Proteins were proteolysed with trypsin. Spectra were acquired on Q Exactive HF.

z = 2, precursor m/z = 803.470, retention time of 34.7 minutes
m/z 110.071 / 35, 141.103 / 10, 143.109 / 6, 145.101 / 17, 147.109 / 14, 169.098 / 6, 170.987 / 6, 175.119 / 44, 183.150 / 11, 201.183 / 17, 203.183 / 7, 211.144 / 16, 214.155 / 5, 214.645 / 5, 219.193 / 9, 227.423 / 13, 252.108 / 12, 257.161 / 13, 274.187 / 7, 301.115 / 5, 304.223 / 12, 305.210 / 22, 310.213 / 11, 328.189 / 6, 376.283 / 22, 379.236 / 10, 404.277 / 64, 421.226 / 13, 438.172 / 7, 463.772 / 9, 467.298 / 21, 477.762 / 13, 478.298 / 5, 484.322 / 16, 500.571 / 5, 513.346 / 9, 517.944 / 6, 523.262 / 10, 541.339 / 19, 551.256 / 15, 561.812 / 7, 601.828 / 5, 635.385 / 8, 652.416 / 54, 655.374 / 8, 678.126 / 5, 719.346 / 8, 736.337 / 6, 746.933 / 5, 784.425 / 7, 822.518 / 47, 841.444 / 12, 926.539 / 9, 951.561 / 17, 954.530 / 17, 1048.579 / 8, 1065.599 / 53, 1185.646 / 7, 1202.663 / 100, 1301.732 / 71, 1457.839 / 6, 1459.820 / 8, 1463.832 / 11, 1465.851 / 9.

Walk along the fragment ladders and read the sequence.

The precursor ion at m/z 803.470 carries charge 2+, so its neutral mass is 1604.925 Da.

y series, C-terminal residue first, counted from water plus a proton (19.018):
y1 175.119: +156.101 = R
y2 274.187: +99.068 = V
y4 484.322: +210.135 = a gap that may be L/I + P (this step gives no order)
y6 652.416: +168.094 = a gap that may be A + P (this step gives no order)
y8 822.518: +170.102 = a gap that may be A + V, or G + L/I (this step gives no order)
y9 951.561: +129.043 = E
y10 1065.599: +114.038 = N
y11 1202.663: +137.064 = H
Step from the last y ion to MH+: 403.27 = V with the terminal +304.21

b fragments, read from the N-terminus, starting with one proton (1.007):
b1 404.277: +403.270 = V with the terminal +304.21
b2 541.339: +137.062 = H
b3 655.374: +114.035 = N
b4 784.425: +129.051 = E
b5 841.444: +57.019 = G
b6 954.530: +113.086 = L/I

Putting the steps together: [iTRAQ8plex]-VHNEGL[gap 168.094][gap 210.135]VR. This is not a full sequence. Mass does not tell L from I, so L stands for either.

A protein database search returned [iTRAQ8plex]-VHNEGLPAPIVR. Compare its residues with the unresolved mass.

The gap of 168.094 is PA, calculated 168.090.
The gap of 210.135 is PI, calculated 210.137.
Whole peptide: calculated 1604.931 Da, measured 1604.925.

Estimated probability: 0.99
Annotated peaks: 175.119 y1 +R; 274.187 y2 +V; 484.322 y4 +PI; 652.416 y6 +PA; 822.518 y8 +GL; 951.561 y9 +E; 1065.599 y10 +N; 1202.663 y11 +H; 601.828 y11^2; 404.277 b1 +[iTRAQ8plex]-V; 541.339 b2 +H; 655.374 b3 +N; 784.425 b4 +E; 841.444 b5 +G; 954.530 b6 +L; 477.762 b6^2; 561.812 b8^2 +PA; 257.161 y2-NH3; 467.298 y4-NH3; 635.385 y6-NH3; 1048.579 y10-NH3; 1185.646 y11-NH3; 376.283 a1; 513.346 a2; 926.539 a6; 141.103 int(PA-CO); 169.098 int(PA); 183.150 int(LP-CO); 211.144 int(LP); 252.108 int(HN); 301.115 int(NEG); 310.213 int(PIV); 379.236 int(LPAP); 438.172 int(HNEG); 478.298 int(PAPIV); 110.071 H immonium; 305.210 whole tag